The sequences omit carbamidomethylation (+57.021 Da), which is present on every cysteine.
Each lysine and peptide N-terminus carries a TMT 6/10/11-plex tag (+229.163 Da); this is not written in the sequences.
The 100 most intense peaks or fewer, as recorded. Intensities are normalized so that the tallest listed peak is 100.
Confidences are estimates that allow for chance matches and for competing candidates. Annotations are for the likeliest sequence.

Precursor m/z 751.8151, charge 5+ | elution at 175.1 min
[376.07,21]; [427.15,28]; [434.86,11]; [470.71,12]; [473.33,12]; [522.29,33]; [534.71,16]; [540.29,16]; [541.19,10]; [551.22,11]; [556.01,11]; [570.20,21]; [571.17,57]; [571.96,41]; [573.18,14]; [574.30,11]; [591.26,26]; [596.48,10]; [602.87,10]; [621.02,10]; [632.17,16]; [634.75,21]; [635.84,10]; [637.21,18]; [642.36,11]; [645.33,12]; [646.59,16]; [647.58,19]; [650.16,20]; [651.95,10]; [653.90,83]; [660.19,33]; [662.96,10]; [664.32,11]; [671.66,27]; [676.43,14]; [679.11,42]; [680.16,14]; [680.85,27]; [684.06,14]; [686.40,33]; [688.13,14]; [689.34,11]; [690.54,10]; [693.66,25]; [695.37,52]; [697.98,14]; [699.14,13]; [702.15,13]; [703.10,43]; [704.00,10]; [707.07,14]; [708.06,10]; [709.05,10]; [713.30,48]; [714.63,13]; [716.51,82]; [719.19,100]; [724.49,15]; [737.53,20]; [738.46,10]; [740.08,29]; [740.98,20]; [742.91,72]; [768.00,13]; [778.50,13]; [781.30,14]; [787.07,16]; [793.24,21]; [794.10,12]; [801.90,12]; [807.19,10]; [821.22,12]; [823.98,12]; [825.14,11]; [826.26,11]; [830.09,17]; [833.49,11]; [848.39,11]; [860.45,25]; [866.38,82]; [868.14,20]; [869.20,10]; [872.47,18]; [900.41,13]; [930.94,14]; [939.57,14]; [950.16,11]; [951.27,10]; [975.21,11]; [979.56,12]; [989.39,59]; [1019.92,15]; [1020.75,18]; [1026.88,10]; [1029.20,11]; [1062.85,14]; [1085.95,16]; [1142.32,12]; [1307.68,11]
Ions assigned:
- 473.33: y2
- 570.20: y3
- 642.36: b4
- 939.57: b7
- 979.56: b17++
- 1029.20: b18++
- 1307.68: b21++
Proposed sequence: NSNPIIAELSQAMNSGTVLSKPS[Phospho]PPLPPK
Match confidence: probable
Other possibilities: none in contention
Modifications: phosphorylation on S23
Precursor mass error: +1.1 ppm
Cleavages seen: 7 of 28
Neutral mass: 3754.039 Da

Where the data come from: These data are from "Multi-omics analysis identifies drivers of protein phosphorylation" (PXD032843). Organism of origin: Mus musculus. Urea lysis, reduction/alkylation, Lys-C/trypsin digestion, TMT16plex (heart, kidney) or TMT11plex (liver) labelling with pooled reference channel, Fe-NTA phosphopeptide enrichment; nanoLC on Orbitrap Eclipse/Lumos, SPS-MS3, FAIMS. Sample details: strain: Collaborative Cross strains (mixed in multiplex); material: liver; treatment: fasted 6 hours; extract: Fe-NTA phosphopeptide enrichment; multiplexed samples: male and female mice of 58 Collaborative Cross strains plus pooled reference. The protein sample was treated with trypsin for digestion. Fragmentation was done with CID. Expect fragment mass errors of up to 0.5 m/z.